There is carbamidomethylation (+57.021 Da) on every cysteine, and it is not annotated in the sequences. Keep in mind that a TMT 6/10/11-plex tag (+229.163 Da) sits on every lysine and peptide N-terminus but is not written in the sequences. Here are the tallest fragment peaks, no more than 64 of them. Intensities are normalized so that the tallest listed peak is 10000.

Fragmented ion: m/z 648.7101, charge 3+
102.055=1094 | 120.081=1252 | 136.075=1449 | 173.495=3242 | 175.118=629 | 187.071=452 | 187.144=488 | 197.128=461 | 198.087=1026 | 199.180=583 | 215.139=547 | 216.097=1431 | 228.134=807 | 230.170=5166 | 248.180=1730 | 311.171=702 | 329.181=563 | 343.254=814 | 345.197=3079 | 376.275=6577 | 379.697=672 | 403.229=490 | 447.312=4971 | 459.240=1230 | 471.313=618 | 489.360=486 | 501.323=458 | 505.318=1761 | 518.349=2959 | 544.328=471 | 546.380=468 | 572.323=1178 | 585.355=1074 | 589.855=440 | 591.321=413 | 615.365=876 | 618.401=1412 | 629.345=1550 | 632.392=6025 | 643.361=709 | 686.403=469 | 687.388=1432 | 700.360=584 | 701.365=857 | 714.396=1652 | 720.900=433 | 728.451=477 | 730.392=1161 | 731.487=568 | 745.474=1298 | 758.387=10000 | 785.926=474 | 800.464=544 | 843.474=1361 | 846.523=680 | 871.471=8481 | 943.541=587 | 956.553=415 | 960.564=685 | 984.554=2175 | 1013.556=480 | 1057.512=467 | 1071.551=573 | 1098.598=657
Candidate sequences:
1. N[Deamidated]NLGELINTLNAAK, fairly high
Modified residues: deamidation on N1 | Calculated mass: 1943.1093 Da | Error: -0.4 ppm | Bonds covered: 13 of 13 | Stretches of unproven order: none
Labelled peaks: 376.28 y1+, 447.31 y2+, 518.35 y3+, 632.39 y4+, 745.47 y5+, 846.52 y6+, 960.56 y7+, 800.46 y13++, 345.20 b1+, 459.24 b2+, 572.32 b3+, 629.35 b4+, 758.39 b5+, 871.47 b6+, 984.55 b7+, 1098.60 b8+, 501.32 y3-NH3+, 615.37 y4-NH3+, 728.45 y5-NH3+, 943.54 y7-NH3+, 585.36 y9-NH3++, 544.33 a3+, 730.39 a5+, 843.47 a6+, 187.07 GE internal, 187.14 TL-CO internal, 197.13 TL-H2O internal, 198.09 NT-H2O internal, 215.14 TL internal, 216.10 NT internal, 228.13 NL internal, 311.17 INT-H2O internal, 329.18 INT internal, 102.06 imm(E), 230.17 cleaved tag

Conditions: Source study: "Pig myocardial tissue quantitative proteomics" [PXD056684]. Sample organism: Sus scrofa domesticus. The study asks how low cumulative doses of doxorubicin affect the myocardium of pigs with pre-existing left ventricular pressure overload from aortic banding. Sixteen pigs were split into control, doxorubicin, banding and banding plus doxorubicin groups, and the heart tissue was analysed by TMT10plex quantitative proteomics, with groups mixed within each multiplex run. The protease used was trypsin. Mass spectrometer Orbitrap Fusion, fragmentation HCD.